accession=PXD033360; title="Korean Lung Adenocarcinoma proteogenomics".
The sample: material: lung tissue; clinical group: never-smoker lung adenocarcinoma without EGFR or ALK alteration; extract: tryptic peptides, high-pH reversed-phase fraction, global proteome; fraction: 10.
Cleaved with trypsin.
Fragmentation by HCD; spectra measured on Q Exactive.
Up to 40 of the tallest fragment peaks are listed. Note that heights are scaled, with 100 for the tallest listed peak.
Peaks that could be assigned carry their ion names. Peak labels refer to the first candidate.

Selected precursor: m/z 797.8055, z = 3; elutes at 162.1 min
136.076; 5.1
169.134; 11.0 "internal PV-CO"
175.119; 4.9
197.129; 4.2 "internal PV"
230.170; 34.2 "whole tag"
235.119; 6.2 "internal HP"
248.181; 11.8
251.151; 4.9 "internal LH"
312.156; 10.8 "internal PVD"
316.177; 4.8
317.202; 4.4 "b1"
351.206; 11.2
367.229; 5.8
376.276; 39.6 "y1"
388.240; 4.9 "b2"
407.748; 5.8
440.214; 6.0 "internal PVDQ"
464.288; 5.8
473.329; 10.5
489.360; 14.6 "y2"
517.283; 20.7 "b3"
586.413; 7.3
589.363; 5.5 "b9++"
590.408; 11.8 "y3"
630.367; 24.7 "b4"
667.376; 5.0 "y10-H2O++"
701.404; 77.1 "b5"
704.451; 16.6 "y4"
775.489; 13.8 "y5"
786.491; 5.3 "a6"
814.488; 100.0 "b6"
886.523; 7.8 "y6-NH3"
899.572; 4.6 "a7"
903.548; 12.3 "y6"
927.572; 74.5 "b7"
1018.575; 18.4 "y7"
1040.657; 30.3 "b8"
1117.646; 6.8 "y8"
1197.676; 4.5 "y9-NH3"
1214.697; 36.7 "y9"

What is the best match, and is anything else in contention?
[TMT6plex]-SAELALLLHPVDQANTLK[TMT6plex] - 99%

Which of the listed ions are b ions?
b1, b2, b3, b4, b5, b6, b7, b8 and b9.

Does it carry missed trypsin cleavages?
Zero.

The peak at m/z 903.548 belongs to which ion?
The peak at m/z 903.548 is assigned to y6, which represents the last 6 residues (QANTLK), charge 1+.